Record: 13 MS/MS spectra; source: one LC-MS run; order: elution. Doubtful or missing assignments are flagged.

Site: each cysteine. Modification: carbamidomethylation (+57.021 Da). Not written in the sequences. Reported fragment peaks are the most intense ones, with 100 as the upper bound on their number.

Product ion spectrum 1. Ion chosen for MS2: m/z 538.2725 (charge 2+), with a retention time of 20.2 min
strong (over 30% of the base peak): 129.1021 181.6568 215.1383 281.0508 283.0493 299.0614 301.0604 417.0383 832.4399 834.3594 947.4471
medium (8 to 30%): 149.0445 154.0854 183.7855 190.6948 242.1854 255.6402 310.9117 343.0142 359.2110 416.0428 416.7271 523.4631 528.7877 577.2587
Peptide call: KLGAESEGER
Probability correct: 90%
Next best: -
Precursor error: -0.1 ppm
Matched intensity: 23%
Neutral mass: 1074.530 Da
Assigned peaks: 577.2587 = y5; 834.3594 = y8; 947.4471 = y9; 242.1854 = b2

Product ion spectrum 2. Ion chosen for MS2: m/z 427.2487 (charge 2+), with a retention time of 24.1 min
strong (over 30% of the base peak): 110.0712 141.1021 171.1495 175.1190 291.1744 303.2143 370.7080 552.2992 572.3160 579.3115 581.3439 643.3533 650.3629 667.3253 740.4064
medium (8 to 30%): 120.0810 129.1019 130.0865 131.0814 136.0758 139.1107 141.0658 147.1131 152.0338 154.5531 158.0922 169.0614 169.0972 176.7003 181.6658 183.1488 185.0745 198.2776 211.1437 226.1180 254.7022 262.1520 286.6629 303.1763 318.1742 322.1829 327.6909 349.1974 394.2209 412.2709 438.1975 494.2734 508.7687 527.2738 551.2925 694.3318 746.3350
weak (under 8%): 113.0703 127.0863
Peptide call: LPAGPDKR
Probability correct: 99%
Next best: -
Precursor error: +1.3 ppm
Matched intensity: 40%
Neutral mass: 852.483 Da
Assigned peaks: 175.1190 = y1; 303.2143 = y2; 572.3160 = y5; 286.6629 = y5^2; 643.3533 = y6; 322.1829 = y6^2; 740.4064 = y7; 370.7080 = y7^2; 211.1437 = b2; 551.2925 = b6; 158.0922 = y1-NH3; 183.1488 = a2; 226.1180 = internal PAG; 438.1975 = internal PAGPD

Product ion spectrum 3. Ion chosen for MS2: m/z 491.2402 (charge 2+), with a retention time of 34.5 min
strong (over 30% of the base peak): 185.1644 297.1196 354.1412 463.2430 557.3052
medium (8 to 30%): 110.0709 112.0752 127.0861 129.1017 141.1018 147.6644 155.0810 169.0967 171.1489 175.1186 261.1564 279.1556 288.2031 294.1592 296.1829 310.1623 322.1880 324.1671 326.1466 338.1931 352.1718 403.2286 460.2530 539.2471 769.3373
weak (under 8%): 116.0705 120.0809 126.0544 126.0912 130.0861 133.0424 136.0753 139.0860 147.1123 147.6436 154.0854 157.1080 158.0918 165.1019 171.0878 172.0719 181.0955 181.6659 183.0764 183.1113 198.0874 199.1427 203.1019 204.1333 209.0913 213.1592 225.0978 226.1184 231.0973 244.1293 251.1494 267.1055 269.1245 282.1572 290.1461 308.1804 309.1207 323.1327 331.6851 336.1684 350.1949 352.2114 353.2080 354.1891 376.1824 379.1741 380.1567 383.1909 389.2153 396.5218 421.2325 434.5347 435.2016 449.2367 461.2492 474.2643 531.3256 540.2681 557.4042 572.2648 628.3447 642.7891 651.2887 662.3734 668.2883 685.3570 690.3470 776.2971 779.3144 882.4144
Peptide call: [Gln->pyro-Glu]-QANGAPAVDR
Probability correct: 99%
Next best: -
Precursor error: -1.7 ppm
Matched intensity: 33%
Neutral mass: 980.466 Da
Assigned peaks: 175.1186 = y1; 290.1461 = y2; 389.2153 = y3; 460.2530 = y4; 557.3052 = y5; 279.1556 = y5^2; 628.3447 = y6; 685.3570 = y7; 183.0764 = b2; 297.1196 = b3; 354.1412 = b4; 157.1080 = y1-H2O; 158.0918 = y1-NH3; 155.0810 = a2; 269.1245 = a3; 326.1466 = a4; 226.1184 = internal GAP; 383.1909 = internal PAVD

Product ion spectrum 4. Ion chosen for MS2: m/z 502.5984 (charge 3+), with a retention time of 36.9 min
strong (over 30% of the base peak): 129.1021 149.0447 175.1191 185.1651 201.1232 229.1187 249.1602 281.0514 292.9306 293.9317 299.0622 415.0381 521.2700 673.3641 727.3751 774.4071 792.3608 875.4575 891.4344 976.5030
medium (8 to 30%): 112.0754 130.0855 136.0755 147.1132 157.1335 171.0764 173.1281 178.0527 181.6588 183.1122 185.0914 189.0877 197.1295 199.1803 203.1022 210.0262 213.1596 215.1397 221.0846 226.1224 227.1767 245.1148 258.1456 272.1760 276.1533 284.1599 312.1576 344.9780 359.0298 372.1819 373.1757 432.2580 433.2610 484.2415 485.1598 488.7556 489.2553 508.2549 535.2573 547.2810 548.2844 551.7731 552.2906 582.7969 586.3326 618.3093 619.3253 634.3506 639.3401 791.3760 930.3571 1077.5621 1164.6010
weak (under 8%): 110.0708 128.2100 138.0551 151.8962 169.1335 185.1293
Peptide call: VELSTTTTSGERPK
Probability correct: 99%
Next best: -
Precursor error: +0.0 ppm
Matched intensity: 30%
Neutral mass: 1504.773 Da
Assigned peaks: 147.1132 = y1; 586.3326 = y5; 673.3641 = y6; 774.4071 = y7; 875.4575 = y8; 976.5030 = y9; 488.7556 = y9^2; 1077.5621 = y10; 1164.6010 = y11; 582.7969 = y11^2; 639.3401 = y12^2; 229.1187 = b2; 129.1021 = y1-H2O; 130.0855 = y1-NH3; 201.1232 = a2; 489.2553 = y9^2 M+1

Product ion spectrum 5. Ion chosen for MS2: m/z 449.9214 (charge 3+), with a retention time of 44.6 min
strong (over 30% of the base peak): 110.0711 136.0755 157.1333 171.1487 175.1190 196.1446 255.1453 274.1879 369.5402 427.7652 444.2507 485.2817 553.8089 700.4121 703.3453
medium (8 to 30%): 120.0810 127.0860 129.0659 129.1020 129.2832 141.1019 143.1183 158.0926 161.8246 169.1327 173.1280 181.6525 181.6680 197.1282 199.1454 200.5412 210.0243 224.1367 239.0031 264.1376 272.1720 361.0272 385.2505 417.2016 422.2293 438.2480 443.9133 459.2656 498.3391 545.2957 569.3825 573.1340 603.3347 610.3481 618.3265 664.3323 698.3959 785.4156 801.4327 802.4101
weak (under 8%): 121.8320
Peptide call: QLHDREALLPR
Probability correct: 99%
Next best: -
Precursor error: +0.4 ppm
Matched intensity: 44%
Neutral mass: 1346.742 Da
Assigned peaks: 175.1190 = y1; 272.1720 = y2; 385.2505 = y3; 498.3391 = y4; 569.3825 = y5; 427.7652 = y7^2; 485.2817 = y8^2; 553.8089 = y9^2; 369.5402 = y9^3; 610.3481 = y10^2; 158.0926 = y1-NH3; 255.1453 = y2-NH3; 545.2957 = y9-NH3^2; 224.1367 = b2-H2O; 417.2016 = b7-NH3^2; 443.9133 = p-H2O^3; 444.2507 = p-NH3^3; 110.0711 = imm. H

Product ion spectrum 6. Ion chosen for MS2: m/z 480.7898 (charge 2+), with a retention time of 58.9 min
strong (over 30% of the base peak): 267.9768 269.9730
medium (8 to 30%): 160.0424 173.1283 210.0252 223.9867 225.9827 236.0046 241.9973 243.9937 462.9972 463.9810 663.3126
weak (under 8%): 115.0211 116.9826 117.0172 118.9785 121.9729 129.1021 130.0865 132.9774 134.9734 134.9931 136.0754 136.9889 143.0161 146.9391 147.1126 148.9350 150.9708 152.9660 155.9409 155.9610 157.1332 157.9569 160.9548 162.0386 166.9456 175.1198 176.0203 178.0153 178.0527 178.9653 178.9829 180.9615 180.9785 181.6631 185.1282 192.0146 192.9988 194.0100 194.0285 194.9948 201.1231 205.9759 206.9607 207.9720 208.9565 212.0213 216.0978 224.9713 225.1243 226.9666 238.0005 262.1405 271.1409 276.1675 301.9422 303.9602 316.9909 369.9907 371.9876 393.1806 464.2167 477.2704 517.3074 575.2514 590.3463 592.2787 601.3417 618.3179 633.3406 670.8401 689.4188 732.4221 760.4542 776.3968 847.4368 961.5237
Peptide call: TVAVLSSVGK
Probability correct: 90%
Next best: -
Precursor error: -0.1 ppm
Matched intensity: 6%
Neutral mass: 959.565 Da
Assigned peaks: 147.1126 = y1; 477.2704 = y5; 590.3463 = y6; 689.4188 = y7; 760.4542 = y8; 201.1231 = b2; 129.1021 = y1-H2O; 130.0865 = y1-NH3; 173.1283 = a2
Probable co-eluting peptide: LAIAQAMDK, 2+, precursor 480.76. Ions: 185.1282 = b2; 262.1405 = y2; 393.1806 = y3; 464.2167 = y4; 592.2787 = y5; 663.3126 = y6; 776.3968 = y7; 847.4368 = y8

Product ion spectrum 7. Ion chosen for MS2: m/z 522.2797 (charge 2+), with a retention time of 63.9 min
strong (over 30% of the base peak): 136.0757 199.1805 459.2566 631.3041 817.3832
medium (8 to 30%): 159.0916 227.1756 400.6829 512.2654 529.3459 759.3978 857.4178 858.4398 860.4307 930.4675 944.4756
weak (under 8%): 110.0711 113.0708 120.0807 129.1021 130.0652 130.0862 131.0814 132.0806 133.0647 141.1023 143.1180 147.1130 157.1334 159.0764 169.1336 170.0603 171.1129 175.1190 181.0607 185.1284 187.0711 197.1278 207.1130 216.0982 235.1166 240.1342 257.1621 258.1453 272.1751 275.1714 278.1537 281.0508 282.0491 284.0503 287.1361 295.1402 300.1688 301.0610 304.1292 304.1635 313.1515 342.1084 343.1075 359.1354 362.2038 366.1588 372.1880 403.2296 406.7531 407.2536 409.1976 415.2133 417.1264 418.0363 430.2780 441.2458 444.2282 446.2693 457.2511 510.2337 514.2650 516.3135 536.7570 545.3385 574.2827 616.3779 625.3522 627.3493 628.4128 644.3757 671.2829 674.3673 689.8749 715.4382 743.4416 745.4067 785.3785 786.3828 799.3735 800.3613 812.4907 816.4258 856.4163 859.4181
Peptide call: ILWGDPSQK
Probability correct: 99%
Next best: -
Precursor error: +0.1 ppm
Matched intensity: 56%
Neutral mass: 1042.545 Da
Assigned peaks: 147.1130 = y1; 275.1714 = y2; 362.2038 = y3; 459.2566 = y4; 574.2827 = y5; 631.3041 = y6; 817.3832 = y7; 409.1976 = y7^2; 930.4675 = y8; 227.1756 = b2; 129.1021 = y1-H2O; 130.0862 = y1-NH3; 257.1621 = y2-H2O; 258.1453 = y2-NH3; 441.2458 = y4-H2O; 799.3735 = y7-H2O; 800.3613 = y7-NH3; 400.6829 = y7-NH3^2; 199.1805 = a2; 216.0982 = internal SQ; 272.1751 = internal LW-CO; 295.1402 = internal PSQ-H2O; 300.1688 = internal LW; 313.1515 = internal PSQ; 359.1354 = internal WGD; 159.0916 = imm. W
Probable co-eluting peptide: GTYAVSQACIPHMK, 3+, precursor 521.59. Ions: 159.0764 = b2; 278.1537 = y2; 415.2133 = y3; 512.2654 = y4; 625.3522 = y5; 785.3785 = y6; 856.4163 = y7

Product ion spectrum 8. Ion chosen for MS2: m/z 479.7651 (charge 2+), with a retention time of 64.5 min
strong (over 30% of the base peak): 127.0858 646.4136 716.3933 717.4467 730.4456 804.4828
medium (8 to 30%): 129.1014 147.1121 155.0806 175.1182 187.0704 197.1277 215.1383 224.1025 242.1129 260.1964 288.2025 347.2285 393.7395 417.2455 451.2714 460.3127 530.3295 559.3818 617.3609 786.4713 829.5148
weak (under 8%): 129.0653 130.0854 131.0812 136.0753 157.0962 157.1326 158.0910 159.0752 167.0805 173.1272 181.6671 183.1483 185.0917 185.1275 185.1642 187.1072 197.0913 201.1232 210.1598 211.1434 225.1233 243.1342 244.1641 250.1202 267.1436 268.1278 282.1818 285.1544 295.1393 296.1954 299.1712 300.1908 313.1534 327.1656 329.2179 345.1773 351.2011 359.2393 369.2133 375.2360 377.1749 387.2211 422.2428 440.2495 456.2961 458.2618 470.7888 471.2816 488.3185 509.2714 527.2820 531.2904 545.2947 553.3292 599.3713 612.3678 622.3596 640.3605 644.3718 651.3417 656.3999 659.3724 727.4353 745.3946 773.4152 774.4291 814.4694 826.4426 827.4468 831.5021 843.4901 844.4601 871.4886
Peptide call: EIGEIEIR
Probability correct: 90%
Next best: -
Precursor error: +2.6 ppm
Matched intensity: 12%
Neutral mass: 957.516 Da
Assigned peaks: 175.1182 = y1; 288.2025 = y2; 417.2455 = y3; 530.3295 = y4; 659.3724 = y5; 716.3933 = y6; 243.1342 = b2; 158.0910 = y1-NH3; 225.1233 = b2-H2O; 215.1383 = a2
Probable co-eluting peptide: GPSASVLSLK, 2+, precursor 479.78. Ions: 147.1121 = y1; 155.0806 = b2; 242.1129 = b3; 260.1964 = y2; 313.1534 = b4; 347.2285 = y3; 460.3127 = y4; 559.3818 = y5; 646.4136 = y6; 717.4467 = y7; 804.4828 = y8

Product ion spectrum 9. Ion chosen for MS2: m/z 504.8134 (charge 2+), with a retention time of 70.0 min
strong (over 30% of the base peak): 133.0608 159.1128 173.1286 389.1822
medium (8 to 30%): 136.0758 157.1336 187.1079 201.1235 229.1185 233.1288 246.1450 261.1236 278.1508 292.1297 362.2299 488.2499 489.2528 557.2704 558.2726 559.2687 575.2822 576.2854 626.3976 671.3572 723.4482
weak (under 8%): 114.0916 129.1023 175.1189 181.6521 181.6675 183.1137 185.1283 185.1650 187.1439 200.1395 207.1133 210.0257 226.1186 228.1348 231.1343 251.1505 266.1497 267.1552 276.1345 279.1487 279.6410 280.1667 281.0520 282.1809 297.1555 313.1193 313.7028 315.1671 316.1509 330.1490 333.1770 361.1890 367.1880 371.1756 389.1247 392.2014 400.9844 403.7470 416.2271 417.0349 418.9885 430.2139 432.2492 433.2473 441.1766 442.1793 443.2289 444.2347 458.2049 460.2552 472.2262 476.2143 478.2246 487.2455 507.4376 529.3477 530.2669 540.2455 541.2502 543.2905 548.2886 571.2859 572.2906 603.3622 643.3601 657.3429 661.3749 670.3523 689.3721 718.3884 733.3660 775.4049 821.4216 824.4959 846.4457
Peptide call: ALTPPALVAR
Probability correct: 90%
Next best: -
Precursor error: -0.5 ppm
Matched intensity: 9%
Neutral mass: 1007.612 Da
Assigned peaks: 175.1189 = y1; 529.3477 = y5; 626.3976 = y6; 313.7028 = y6^2; 723.4482 = y7; 362.2299 = y7^2; 824.4959 = y8; 185.1283 = b2; 403.7470 = y8-H2O^2; 157.1336 = a2
Probable co-eluting peptide: YAGDLAFPR, 2+, precursor 505.26. Ions: 292.1297 = b3; 603.3622 = y5; 718.3884 = y6; 775.4049 = y7; 846.4457 = y8

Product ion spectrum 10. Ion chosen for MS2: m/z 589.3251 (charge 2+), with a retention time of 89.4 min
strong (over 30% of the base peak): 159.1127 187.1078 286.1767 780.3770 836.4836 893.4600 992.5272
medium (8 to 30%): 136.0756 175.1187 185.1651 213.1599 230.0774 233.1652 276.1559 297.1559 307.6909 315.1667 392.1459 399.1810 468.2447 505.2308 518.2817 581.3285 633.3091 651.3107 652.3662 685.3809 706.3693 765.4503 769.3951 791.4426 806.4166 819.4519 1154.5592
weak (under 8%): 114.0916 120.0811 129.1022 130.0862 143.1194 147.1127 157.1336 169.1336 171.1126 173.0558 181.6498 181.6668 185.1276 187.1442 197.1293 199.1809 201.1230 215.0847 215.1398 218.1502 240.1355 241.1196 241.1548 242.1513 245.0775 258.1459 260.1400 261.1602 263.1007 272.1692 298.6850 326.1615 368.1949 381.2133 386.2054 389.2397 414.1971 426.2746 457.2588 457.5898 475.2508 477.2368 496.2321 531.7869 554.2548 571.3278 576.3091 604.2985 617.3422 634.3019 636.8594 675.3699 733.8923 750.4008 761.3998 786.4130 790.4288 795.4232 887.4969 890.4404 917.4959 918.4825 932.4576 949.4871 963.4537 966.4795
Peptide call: LFEITAGLADK
Probability correct: 80%
Next best: -
Neutral mass: 1176.636 Da
Assigned peaks: 147.1127 = y1; 917.4959 = y9; 261.1602 = b2; 675.3699 = b6; 129.1022 = y1-H2O; 130.0862 = y1-NH3; 315.1667 = y3-H2O; 233.1652 = a2; 120.0811 = imm. F

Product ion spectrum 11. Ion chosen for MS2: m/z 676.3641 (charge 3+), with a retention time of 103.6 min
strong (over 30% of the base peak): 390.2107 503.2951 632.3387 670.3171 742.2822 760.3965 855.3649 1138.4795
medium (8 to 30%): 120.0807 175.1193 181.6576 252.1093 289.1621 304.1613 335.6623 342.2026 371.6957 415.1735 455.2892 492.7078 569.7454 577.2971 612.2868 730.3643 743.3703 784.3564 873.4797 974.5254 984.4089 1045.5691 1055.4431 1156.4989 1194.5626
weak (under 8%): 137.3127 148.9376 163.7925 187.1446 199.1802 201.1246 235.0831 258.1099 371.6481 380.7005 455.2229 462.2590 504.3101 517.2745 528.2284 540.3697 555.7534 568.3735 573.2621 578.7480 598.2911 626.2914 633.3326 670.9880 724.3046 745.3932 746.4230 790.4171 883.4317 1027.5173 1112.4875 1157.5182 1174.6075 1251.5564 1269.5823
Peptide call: LLDLLPPAPVDVNPPGDER
Probability correct: 99%
Next best: -
Precursor error: -1.5 ppm
Matched intensity: 17%
Neutral mass: 2026.070 Da
Assigned peaks: 175.1193 = y1; 304.1613 = y2; 573.2621 = y5; 670.3171 = y6; 335.6623 = y6^2; 784.3564 = y7; 883.4317 = y8; 1194.5626 = y11; 730.3643 = y14^2; 342.2026 = b3; 455.2892 = b4; 568.3735 = b5; 199.1802 = a2
Probable co-eluting peptide: NHYPDDIEATIQEITGGR, 3+, precursor 676.99. Ions: 252.1093 = b2; 289.1621 = y3; 390.2107 = y4; 415.1735 = b3; 503.2951 = y5; 632.3387 = y6; 742.2822 = b6; 760.3965 = y7; 855.3649 = b7; 873.4797 = y8; 974.5254 = y9; 984.4089 = b8; 1045.5691 = y10; 1055.4431 = b9; 1156.4989 = b10; 1174.6075 = y11; 1269.5823 = b11

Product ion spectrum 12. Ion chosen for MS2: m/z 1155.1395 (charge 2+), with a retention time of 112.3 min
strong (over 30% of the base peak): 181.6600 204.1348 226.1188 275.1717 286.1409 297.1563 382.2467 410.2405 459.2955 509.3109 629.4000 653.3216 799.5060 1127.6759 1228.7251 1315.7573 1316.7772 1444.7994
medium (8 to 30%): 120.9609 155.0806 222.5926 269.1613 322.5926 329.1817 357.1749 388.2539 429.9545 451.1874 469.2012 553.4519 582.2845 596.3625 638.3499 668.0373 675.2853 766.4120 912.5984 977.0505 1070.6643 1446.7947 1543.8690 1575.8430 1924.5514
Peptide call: GDIAPGAAIVESTGGTLGLGLALAGK
Probability correct: 99%
Next best: -
Precursor error: +0.3 ppm
Matched intensity: 72%
Neutral mass: 2308.264 Da
Assigned peaks: 204.1348 = y2; 275.1717 = y3; 388.2539 = y4; 459.2955 = y5; 629.4000 = y7; 799.5060 = y9; 912.5984 = y10; 1070.6643 = y12; 1127.6759 = y13; 1228.7251 = y14; 1315.7573 = y15; 1444.7994 = y16; 1543.8690 = y17; 977.0505 = y22^2; 286.1409 = b3; 357.1749 = b4; 582.2845 = b7; 653.3216 = b8; 766.4120 = b9; 329.1817 = a4; 155.0806 = internal PG; 226.1188 = internal APG; 297.1563 = internal APGA; 410.2405 = internal PGAAI; 509.3109 = internal PGAAIV

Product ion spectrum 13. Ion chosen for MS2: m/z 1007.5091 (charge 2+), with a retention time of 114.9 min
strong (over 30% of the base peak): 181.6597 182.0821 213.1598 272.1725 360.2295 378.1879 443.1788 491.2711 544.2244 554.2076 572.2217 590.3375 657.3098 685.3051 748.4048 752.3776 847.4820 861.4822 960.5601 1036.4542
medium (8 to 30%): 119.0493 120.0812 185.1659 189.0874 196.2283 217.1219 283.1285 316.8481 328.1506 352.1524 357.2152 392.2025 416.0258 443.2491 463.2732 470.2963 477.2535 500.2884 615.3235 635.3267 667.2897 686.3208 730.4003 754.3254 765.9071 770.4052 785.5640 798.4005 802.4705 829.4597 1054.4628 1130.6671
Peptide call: VIFMVTGVLPTEDEISTY
Probability correct: 99%
Next best: -
Precursor error: +1.0 ppm
Matched intensity: 58%
Neutral mass: 2013.004 Da
Assigned peaks: 182.0821 = y1; 283.1285 = y2; 1054.4628 = y9; 213.1598 = b2; 360.2295 = b3; 491.2711 = b4; 590.3375 = b5; 748.4048 = b7; 847.4820 = b8; 960.5601 = b9; 352.1524 = y3-H2O; 1036.4542 = y9-H2O; 730.4003 = b7-H2O; 829.4597 = b8-H2O; 185.1659 = a2; 463.2732 = a4; 328.1506 = internal PTE; 357.2152 = internal VTGV; 378.1879 = internal FMV; 392.2025 = internal IFM; 443.1788 = internal PTED; 572.2217 = internal PTEDE; 685.3051 = internal PTEDEI; 120.0812 = imm. F

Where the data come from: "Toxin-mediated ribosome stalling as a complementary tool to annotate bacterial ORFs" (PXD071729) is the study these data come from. Biological source: Mycobacterium tuberculosis H37Rv. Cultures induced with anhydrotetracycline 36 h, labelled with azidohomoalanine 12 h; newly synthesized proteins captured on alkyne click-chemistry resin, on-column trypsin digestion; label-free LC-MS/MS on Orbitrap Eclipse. The protease used was trypsin. Data acquired on Orbitrap Eclipse.